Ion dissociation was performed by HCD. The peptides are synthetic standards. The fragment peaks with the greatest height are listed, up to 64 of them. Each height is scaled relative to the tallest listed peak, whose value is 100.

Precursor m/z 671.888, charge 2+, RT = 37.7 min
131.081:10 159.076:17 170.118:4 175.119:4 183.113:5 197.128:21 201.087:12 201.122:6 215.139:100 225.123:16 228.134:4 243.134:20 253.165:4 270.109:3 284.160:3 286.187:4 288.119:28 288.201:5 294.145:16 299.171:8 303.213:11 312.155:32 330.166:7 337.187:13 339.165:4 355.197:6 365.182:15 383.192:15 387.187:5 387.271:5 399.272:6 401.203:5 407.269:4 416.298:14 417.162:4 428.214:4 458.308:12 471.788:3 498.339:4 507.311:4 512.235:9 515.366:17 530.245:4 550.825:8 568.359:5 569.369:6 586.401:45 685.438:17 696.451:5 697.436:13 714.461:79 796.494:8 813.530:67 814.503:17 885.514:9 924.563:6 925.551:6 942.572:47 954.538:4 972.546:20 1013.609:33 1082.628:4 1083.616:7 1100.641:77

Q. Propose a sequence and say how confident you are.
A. ELSAEVQAVLRK 99%

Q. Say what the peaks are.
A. 131.081 = int. SA-CO, 159.076 = int. SA, 183.113 = int. LS-H2O, 201.087 = int. AE, 201.122 = int. LS, 215.139 = a2+, 225.123 = b2-H2O+, 228.134 = int. VQ, 243.134 = b2+, 270.109 = int. SAE-H2O, 286.187 = y2-NH3+, 288.119 = int. SAE, 299.171 = int. VQA, 303.213 = y2+, 312.155 = b3-H2O+, 330.166 = b3+, 383.192 = b4-H2O+, 387.187 = int. SAEV, 399.272 = y3-NH3+, 401.203 = b4+, 407.269 = y7++, 416.298 = y3+, 428.214 = int. AEVQ, 471.788 = y8++, 498.339 = y4-NH3+, 507.311 = y9++, 512.235 = b5-H2O+, 515.366 = y4+, 530.245 = b5+, 550.825 = y10++, 586.401 = y5+, 697.436 = y6-NH3+, 714.461 = y6+, 813.530 = y7+, 924.563 = y8-H2O+, 925.551 = y8-NH3+, 942.572 = y8+, 1013.609 = y9+, 1082.628 = y10-H2O+, 1083.616 = y10-NH3+, 1100.641 = y10+

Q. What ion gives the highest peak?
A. Assignment for m/z 215.139: a2+, i.e. the first 2 residues (EL), charge 1+, minus CO.